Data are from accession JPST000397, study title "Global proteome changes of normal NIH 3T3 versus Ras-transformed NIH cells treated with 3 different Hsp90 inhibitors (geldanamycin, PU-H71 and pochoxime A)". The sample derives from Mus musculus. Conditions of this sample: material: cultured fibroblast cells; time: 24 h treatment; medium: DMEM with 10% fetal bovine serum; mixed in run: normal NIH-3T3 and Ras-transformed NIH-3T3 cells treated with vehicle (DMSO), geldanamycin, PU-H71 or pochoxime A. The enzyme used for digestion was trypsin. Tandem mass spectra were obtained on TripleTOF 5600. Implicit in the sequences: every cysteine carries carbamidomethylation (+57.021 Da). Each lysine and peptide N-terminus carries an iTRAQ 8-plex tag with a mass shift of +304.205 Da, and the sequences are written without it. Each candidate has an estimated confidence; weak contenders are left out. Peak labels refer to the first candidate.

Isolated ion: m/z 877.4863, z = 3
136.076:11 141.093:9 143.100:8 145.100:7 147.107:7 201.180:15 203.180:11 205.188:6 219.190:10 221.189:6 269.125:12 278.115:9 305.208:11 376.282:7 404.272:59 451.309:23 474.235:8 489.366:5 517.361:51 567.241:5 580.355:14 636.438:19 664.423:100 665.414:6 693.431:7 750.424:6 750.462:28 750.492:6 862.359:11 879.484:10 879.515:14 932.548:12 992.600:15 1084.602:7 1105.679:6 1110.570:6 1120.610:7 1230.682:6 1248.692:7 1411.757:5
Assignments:
ion	m/z
Imm-Y	136.076
int. PGN	269.125
int. YN	278.115
a1	376.282
a2	489.366
b2	517.361
y2	580.355
a3	636.438
b3	664.423
y3	693.431
y4	750.462
y5	879.515
b6	932.548
y6	992.600
y7	1105.679
b8	1120.610
b9-H2O	1230.682
b9	1248.692
b10	1411.757
Leading candidate: VLFPGNSTQYNILEGLEK
ID confidence: 99%
Elemental formula: C106[13C]14H192N28[15N]2O35
Calculated mass: 2629.4577 Da
Explained intensity: 59%
Bond coverage: 12 of 17
Observed mass: 2629.437 Da
Order not shown by the fragments: V1-L2, P4-N6, S7-T8, E17-K18